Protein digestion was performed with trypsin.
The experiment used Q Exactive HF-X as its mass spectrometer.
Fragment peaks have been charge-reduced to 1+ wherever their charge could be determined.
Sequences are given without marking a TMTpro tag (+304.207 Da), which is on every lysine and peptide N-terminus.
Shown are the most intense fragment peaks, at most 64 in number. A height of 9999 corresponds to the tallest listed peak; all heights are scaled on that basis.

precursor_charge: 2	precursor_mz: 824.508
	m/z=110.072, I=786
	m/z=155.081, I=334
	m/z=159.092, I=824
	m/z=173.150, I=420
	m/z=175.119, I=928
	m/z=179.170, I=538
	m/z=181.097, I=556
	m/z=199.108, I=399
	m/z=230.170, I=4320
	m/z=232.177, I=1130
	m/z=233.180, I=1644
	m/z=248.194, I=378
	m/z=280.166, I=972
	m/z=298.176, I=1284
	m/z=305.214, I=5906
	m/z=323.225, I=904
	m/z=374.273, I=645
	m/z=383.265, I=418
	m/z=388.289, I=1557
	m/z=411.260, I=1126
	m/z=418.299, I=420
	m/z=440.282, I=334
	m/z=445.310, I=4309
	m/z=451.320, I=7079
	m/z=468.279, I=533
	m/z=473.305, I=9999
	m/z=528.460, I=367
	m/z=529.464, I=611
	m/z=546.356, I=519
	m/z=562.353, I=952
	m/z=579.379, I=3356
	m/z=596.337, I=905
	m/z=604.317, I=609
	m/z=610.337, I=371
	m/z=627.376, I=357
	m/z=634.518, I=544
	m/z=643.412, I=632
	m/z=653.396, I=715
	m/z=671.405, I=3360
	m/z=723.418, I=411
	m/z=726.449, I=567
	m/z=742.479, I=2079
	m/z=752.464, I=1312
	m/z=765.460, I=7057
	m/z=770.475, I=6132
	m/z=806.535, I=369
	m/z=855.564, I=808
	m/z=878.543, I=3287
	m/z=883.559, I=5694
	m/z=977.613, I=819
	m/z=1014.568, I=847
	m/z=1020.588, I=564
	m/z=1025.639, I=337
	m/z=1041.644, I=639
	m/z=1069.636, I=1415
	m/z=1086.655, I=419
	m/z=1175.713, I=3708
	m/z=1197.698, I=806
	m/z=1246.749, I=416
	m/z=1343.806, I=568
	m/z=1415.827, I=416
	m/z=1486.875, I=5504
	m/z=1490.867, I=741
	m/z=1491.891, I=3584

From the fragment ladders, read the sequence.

With a charge of 2+, the precursor at m/z 824.508 amounts to 1647.001 Da as a neutral molecule.

y series read C-terminus first; origin at water plus a proton (19.018):
y1 451.320: +432.302 = K(+304.21)
y2 579.379: +128.059 = Q
y3 765.460: +186.081 = W
y4 878.543: +113.083 = L/I
y5 977.613: +99.070 = V
y7 1175.713: +198.100 = possibly P + T
y8 1246.749: +71.036 = A
From the final y ion to the whole peptide (MH+): 401.26 = P with the terminal +304.21

We read the b series from the N-terminus, starting from a proton (1.007):
b2 473.305: +472.298 = possibly A + P, after taking off the terminal +304.21
b4 671.405: +198.100 = possibly P + T
b5 770.475: +99.070 = V
b6 883.559: +113.084 = L/I
b7 1069.636: +186.077 = W
b8 1197.698: +128.062 = Q
The whole peptide (MH+ - H2O) lies 432.30 above the last b ion, matching K(+304.21)

That gives PA[gap 198.100]VLWQK; these steps do not settle the rest. Each L may be isoleucine.

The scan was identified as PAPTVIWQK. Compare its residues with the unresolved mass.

198.100 = PT (calculated 198.100)
Its calculated mass is 1647.001 Da, and the precursor gives 1647.001.

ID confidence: confident
Fragment ions:
  473.305 b2
  451.320 y1
  765.460 y3
  770.475 b5
  305.214 cleaved tag
  883.559 b6
  445.310 a2
  1175.713 y7
  671.405 b4
  579.379 y2
  878.543 y4
  742.479 a5
  1069.636 b7
  752.464 b5-H2O
  298.176 PTV internal
  411.260 PTVI internal
  280.166 PTV-H2O internal
  562.353 y2-NH3
  159.092 W immonium
  977.613 y5
  855.564 a6
  1197.698 b8
  653.396 b4-H2O
  374.273 a1
  1041.644 a7
  643.412 a4
  181.097 PT-H2O internal
  1246.749 y8
  199.108 PT internal